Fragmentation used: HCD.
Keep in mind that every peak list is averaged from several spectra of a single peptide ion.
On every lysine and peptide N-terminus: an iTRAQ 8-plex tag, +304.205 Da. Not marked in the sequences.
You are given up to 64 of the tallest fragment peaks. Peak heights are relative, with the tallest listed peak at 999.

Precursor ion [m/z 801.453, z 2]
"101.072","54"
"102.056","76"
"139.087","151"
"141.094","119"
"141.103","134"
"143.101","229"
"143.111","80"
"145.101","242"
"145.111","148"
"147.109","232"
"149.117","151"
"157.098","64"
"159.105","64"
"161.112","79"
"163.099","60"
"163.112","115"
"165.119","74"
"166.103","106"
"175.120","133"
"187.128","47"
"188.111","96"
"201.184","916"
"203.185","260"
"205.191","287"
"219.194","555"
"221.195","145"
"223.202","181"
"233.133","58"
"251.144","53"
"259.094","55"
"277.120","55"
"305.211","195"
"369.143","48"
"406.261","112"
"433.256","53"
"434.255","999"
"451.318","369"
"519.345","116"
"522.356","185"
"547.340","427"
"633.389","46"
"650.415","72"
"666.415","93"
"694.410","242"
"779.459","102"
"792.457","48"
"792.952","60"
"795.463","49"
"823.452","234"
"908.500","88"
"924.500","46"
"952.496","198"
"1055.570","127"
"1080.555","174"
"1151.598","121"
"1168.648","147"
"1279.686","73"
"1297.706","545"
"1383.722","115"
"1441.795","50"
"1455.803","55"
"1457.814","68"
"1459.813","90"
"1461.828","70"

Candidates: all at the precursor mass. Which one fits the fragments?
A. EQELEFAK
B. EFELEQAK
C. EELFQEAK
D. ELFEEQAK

(D)
Count of matched b and y ions: 6 for A, 10 for B, 8 for C and 14 for D.

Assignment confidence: confident, 99%
Explained peaks:
451.318,y1
522.356,y2
650.415,y3
779.459,y4
908.500,y5
1055.570,y6
1168.648,y7
434.255,b1
547.340,b2
694.410,b3
823.452,b4
952.496,b5
1080.555,b6
1151.598,b7
633.389,y3-NH3
406.261,a1
519.345,a2
666.415,a3
795.463,a4
924.500,a5
792.457,prec-H2O^2
101.072,imm(Q)
102.056,imm(E)
305.211,whole tag
792.952,prec-H2O^2 M+1